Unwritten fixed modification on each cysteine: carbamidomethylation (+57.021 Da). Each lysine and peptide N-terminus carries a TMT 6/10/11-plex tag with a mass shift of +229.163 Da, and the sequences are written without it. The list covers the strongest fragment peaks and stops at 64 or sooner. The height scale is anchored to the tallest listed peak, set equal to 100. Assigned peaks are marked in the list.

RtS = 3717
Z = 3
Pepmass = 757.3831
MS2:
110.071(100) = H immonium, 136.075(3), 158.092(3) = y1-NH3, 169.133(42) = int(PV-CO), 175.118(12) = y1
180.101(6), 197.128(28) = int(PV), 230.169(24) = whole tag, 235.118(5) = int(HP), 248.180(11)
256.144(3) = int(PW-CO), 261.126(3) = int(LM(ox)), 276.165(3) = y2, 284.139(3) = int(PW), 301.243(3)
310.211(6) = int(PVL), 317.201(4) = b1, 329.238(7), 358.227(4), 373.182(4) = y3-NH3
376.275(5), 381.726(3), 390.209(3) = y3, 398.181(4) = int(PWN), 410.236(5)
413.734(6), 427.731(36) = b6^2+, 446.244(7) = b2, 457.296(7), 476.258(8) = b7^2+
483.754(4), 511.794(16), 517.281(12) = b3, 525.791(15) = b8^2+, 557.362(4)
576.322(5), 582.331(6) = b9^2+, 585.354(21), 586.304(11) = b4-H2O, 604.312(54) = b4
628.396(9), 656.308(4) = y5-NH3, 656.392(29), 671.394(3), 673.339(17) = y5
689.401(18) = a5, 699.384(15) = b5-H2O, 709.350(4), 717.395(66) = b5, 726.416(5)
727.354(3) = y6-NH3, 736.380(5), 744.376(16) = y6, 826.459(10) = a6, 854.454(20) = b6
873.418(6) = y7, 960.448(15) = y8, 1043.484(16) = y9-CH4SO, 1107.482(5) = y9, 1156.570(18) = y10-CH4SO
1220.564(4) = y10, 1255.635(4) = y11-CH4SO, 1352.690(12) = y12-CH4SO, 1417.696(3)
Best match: SEASLHPVLM(ox)SEAPWNTR
Posterior probability: 99%
Molecular formula: C96[13C]4H157N26[15N]O31S | Calculated monoisotopic mass: 2269.1364 Da | Matched intensity: 79% | Bonds covered: 16 of 17 | Species: Mus musculus | Measured neutral mass: 2269.127 Da

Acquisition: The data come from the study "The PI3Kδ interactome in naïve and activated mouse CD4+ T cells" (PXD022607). The biological source of the sample is Mus musculus. Experimental condition: material: CD4+ T cell blasts; extract: streptavidin affinity purification; mixed: p110δ-AviTag vs control pull-down, unstimulated vs TCR-stimulated. Proteins were proteolysed with trypsin. Fragmentation by HCD; spectra measured on Q Exactive Plus.